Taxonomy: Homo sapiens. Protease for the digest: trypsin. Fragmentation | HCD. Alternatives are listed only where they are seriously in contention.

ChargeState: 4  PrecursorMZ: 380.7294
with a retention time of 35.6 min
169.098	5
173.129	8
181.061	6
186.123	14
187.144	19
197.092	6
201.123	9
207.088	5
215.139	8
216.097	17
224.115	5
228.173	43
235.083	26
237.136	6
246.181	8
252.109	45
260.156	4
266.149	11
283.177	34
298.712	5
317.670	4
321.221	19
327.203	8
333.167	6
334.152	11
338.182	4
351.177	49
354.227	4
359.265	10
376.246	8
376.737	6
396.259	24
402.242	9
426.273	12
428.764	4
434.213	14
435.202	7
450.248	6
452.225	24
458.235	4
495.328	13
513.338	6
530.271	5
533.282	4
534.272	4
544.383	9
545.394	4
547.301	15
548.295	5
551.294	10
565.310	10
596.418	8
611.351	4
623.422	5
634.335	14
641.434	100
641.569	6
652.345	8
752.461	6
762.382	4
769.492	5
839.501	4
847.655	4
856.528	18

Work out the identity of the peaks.
| m/z | ion |
|---|---|
| 246.181 | y2 |
| 359.265 | y3 |
| 544.383 | y4 |
| 641.434 | y5 |
| 321.221 | y5++ |
| 769.492 | y6 |
| 856.528 | y7 |
| 428.764 | y7++ |
| 351.177 | b3 |
| 450.248 | b4 |
| 551.294 | b5 |
| 228.173 | y2-H2O |
| 752.461 | y6-NH3 |
| 376.737 | y6-NH3++ |
| 839.501 | y7-NH3 |
| 197.092 | b2-NH3 |
| 333.167 | b3-H2O |
| 334.152 | b3-NH3 |
| 533.282 | b5-H2O |
| 534.272 | b5-NH3 |
| 186.123 | a2 |
| 338.182 | HVT internal |
| 396.259 | PK(+57.02)I internal |
| 452.225 | NHVT internal |
| 495.328 | PK(+57.02)IV internal |

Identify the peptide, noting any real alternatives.
VNHVTLSQPK(+57.02)IVK (90%)